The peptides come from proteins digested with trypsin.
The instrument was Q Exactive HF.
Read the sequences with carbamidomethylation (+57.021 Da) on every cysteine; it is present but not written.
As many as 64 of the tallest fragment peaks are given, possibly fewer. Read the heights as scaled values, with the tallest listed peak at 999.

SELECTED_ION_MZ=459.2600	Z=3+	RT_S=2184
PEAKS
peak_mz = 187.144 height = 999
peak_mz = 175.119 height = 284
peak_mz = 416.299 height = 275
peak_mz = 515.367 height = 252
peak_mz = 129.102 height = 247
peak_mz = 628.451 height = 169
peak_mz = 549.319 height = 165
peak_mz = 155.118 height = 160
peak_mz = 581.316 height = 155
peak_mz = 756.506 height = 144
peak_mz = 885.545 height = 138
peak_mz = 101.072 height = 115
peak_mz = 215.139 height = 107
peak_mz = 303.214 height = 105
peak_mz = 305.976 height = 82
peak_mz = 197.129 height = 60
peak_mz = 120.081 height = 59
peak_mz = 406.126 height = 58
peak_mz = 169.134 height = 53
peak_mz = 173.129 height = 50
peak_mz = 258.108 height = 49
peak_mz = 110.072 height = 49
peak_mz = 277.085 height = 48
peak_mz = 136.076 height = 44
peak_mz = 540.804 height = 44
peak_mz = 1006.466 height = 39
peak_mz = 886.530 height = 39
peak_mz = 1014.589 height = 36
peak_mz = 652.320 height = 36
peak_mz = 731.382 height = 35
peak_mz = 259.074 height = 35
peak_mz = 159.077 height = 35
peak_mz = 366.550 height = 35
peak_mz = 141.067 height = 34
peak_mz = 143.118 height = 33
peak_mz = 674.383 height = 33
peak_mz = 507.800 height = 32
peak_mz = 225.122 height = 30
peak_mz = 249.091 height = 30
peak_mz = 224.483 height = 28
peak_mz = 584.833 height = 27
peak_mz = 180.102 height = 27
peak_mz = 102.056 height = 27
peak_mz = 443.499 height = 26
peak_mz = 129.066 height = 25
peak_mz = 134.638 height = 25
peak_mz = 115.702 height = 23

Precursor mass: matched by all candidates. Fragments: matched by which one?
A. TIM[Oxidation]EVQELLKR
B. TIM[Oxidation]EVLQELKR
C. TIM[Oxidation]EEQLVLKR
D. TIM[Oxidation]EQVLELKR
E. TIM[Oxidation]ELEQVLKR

Candidate C. Ion types: b and y; matched: 8 for A, 8 for B, 11 for C, 8 for D and 9 for E.

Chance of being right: 0.99
Fragment ions:
- immonium Q, 101.072
- immonium E, 102.056
- y1, 175.119
- a2, 187.144
- b2-H2O, 197.129
- b2, 215.139
- int M[Oxidation]E-CO, 249.091
- int EQ, 258.108
- int M[Oxidation]E-H2O, 259.074
- int M[Oxidation]E, 277.085
- y2, 303.214
- int M[Oxidation]EE, 406.126
- y3, 416.299
- y8++, 507.800
- y4, 515.367
- y9-CH4SO++, 549.319
- y9++, 581.316
- y5, 628.451
- y6, 756.506
- y7, 885.545
- y8, 1014.589